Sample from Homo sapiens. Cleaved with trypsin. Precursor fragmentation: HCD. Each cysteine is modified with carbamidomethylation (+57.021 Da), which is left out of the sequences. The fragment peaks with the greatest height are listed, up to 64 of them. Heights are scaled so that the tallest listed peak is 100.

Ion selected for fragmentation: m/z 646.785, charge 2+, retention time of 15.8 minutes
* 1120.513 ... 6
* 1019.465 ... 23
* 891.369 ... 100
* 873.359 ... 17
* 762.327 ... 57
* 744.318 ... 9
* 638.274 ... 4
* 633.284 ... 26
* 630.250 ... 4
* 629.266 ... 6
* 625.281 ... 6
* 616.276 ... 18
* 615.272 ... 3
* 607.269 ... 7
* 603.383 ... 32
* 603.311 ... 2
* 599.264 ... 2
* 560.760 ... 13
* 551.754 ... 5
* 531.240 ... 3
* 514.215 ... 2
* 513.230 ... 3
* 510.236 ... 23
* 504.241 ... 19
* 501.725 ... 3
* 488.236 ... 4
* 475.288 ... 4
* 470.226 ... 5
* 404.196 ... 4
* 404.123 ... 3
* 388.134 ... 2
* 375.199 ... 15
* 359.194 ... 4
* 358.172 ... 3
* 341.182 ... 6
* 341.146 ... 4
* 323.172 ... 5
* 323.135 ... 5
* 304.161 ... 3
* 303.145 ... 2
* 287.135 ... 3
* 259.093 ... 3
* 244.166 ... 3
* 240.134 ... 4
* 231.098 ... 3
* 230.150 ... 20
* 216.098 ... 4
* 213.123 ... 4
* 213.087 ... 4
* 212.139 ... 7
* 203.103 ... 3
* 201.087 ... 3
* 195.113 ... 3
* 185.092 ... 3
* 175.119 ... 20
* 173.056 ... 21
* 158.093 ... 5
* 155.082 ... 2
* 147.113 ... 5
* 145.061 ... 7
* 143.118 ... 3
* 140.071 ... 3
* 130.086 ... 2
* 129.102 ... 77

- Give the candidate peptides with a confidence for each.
    (carb)-ETKEEEEAER - very high

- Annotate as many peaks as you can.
  145.061 [a1] | 158.093 [y1-NH3] | 173.056 [b1] | 175.119 [y1] | 201.087 [int. EA] | 212.139 [int. TK-H2O] | 230.150 [int. TK] | 231.098 [int. EE-CO] | 259.093 [int. EE] | 287.135 [y2-NH3] | 304.161 [y2] | 341.182 [int. TKE-H2O] | 358.172 [y3-NH3] | 359.194 [int. TKE] | 375.199 [y3] | 388.134 [int. EEE] | 488.236 [int. TKEE] | 501.725 [y8-NH3^2] | 504.241 [y4] | 510.236 [y8^2] | 513.230 [b4-H2O] | 514.215 [b4-NH3] | 531.240 [b4] | 551.754 [y9-H2O^2] | 560.760 [y9^2] | 615.272 [y5-H2O] | 633.284 [y5] | 638.274 [parent-NH3^2] | 744.318 [y6-H2O] | 762.327 [y6] | 873.359 [y7-H2O] | 891.369 [y7] | 1019.465 [y8] | 1120.513 [y9]

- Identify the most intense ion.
  You are looking at y7 at m/z 891.369, which corresponds to the last 7 residues (EEEEAER), charge 1+.

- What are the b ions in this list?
  b1 and b4.